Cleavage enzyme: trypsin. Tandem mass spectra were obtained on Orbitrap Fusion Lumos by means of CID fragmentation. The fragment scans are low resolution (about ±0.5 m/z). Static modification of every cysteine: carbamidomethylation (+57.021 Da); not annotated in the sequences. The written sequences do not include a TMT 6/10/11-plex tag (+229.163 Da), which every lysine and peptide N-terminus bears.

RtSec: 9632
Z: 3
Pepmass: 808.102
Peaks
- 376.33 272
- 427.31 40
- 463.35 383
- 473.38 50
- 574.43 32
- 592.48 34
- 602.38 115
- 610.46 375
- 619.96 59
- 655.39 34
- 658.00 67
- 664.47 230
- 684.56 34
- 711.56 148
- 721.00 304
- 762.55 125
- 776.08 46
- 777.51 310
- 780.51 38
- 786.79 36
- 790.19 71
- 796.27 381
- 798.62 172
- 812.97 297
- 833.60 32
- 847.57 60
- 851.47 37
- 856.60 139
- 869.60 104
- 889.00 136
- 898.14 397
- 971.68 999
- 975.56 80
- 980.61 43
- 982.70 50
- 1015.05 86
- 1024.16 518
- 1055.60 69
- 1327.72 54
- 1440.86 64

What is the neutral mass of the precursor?
2421.284 Da, calculated as (m/z − 1.00728) × 3.

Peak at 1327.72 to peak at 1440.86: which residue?
Measured gap 113.14 versus residue mass 113.08: a match to leucine or isoleucine (L/I).

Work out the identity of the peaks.
  376.33 y1 +K
  463.35 y2 +S
  610.46 y3 +F
  711.56 y4 +T
  798.62 y5 +S
  869.60 y6 +A
  982.70 y7 +L
  684.56 y12++
  602.38 b4
  1055.60 b8
  1327.72 b12
  664.47 b12++
  1440.86 b13 +I
  721.00 b13++
  777.51 b14++ +L
  812.97 b15++ +A
  856.60 b16++ +S
  980.61 b18++ +TF
  1024.16 b19++ +S
  592.48 y3-H2O
  780.51 y5-H2O
  851.47 y6-H2O
  619.96 b11-H2O++
  655.39 b12-H2O++
  847.57 b16-H2O++
  898.14 b17-H2O++
  971.68 b18-H2O++
  1015.05 b19-H2O++
  574.43 a4

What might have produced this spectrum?
* GEDAPLDQGSGAILASTFSK, probability 0.99

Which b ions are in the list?
b4, b8, b12, b13, b14, b15, b16, b18 and b19.